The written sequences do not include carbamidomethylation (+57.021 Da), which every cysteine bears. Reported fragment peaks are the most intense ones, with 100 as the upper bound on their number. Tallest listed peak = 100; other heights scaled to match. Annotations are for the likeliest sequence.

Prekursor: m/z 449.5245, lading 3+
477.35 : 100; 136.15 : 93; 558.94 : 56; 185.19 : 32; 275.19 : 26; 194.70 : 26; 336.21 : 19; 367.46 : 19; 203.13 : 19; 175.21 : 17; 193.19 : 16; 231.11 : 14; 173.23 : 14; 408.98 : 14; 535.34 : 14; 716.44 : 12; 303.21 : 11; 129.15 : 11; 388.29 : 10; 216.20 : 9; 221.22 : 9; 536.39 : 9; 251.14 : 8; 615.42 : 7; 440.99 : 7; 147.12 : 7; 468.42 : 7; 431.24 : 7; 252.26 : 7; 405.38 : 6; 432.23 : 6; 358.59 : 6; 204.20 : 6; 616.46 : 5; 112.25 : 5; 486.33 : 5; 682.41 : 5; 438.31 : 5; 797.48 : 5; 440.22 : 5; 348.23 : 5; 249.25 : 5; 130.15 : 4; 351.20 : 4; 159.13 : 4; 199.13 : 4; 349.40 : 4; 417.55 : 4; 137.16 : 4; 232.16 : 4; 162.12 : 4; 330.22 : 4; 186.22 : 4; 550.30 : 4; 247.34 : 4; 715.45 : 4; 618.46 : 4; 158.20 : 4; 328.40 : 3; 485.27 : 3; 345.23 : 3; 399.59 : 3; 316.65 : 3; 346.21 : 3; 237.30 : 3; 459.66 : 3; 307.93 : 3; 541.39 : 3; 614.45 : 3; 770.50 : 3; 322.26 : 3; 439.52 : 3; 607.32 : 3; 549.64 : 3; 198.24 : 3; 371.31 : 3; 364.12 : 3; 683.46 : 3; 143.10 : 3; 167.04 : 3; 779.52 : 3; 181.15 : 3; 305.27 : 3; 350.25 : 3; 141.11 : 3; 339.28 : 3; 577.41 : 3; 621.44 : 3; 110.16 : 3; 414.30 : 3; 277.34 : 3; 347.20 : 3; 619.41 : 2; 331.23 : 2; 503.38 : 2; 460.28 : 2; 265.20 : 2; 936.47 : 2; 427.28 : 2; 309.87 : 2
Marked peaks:
mz,ion
175.21,y1+ +R
388.29,y3+ +GR
194.70,y3++
503.38,y4+ +D
367.46,y6++ +TE
477.35,y8++ +GY
558.94,y9++ +Y
231.11,b2+ +DD
716.44,y6-NH3+
203.13,a2+
136.15,Imm-Y
Sequence: DDYGYTEDGRR (99%)
PTMs: none | Calculated mass: 1345.5535 Da | Backbone bonds with an ion: 6 of 10 | Neutral mass: 1345.552 Da

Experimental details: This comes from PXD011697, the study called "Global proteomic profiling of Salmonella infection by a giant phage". The sample: organism: Salmonella enterica serovar Typhimurium; material: cells; medium: M9CA medium with glucose. Proteins were digested with trypsin. The instrument in this experiment was Orbitrap Fusion Lumos. Low-resolution MS/MS; allow 0.5 m/z on fragment masses.